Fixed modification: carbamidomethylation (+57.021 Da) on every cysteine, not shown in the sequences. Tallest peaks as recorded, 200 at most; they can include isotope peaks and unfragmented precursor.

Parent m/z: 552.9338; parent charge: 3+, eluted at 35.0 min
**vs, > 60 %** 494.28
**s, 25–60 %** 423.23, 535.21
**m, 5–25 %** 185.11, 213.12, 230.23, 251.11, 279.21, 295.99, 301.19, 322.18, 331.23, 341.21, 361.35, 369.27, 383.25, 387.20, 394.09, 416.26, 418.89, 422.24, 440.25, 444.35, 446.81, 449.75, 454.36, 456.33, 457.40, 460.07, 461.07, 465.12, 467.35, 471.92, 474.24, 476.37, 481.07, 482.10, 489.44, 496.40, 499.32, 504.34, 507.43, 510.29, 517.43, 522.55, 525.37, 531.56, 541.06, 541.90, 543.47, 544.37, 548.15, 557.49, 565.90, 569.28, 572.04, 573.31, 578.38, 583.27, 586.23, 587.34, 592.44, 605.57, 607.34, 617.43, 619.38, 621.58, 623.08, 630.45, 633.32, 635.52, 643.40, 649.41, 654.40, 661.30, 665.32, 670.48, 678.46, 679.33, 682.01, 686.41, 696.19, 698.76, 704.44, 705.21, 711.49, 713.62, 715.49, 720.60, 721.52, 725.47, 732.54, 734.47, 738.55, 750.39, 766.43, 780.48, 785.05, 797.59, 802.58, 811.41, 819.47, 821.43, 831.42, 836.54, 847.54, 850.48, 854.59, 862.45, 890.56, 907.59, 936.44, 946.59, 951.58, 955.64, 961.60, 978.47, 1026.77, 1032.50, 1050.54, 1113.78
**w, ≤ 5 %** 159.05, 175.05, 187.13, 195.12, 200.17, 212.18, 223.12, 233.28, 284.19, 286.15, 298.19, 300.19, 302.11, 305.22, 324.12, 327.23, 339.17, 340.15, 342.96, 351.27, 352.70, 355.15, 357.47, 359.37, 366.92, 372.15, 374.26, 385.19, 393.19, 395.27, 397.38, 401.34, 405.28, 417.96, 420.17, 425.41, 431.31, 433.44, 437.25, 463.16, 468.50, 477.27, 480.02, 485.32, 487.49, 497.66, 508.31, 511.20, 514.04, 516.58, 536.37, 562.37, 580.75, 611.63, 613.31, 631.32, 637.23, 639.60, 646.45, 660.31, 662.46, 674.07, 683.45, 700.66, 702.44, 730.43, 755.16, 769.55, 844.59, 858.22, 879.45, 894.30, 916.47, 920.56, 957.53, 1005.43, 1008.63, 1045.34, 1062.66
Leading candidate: YDDALTAADNIATFR - 99%
Mods: none | Chemical formula: C72H109N19O26 | Theoretical neutral mass: 1655.7791 Da | Bond coverage: 10 of 14 | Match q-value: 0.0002 | Observed mass: 1655.780 Da | Stretches of unproven order: Y1-D3, L5-T6, F14-R15
Annotation:
* 322.18 = y2
* 394.09 = b3
* 395.27 = b3 iso1
* 423.23 = y3
* 454.36 = y8^2+
* 465.12 = b4
* 494.28 = y4
* 607.34 = y5
* 661.30 = b6-H2O
* 662.46 = b6-H2O iso1
* 679.33 = b6
* 721.52 = y6
* 750.39 = b7
* 821.43 = b8
* 836.54 = y7
* 907.59 = y8
* 936.44 = b9
* 978.47 = y9
* 1050.54 = b10

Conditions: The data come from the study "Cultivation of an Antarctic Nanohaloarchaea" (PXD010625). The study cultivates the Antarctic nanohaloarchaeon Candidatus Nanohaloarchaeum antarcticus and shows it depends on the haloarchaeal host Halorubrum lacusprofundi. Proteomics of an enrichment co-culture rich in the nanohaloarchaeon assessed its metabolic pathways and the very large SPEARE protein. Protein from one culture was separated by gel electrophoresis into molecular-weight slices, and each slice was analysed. Conditions of this sample: run type: fraction series; organism: Candidatus Nanohaloarchaeum antarcticus with Halorubrum lacusprofundi (enrichment co-culture); material: cells (whole cell protein extract); extract: SDS-PAGE gel slice, in-gel trypsin digest; fraction: gel slice 95-175 kDa. The proteins underwent trypsin digestion. What were the spectra measured on? Orbitrap Fusion Lumos. MS2 resolution: low (0.5 m/z tolerance).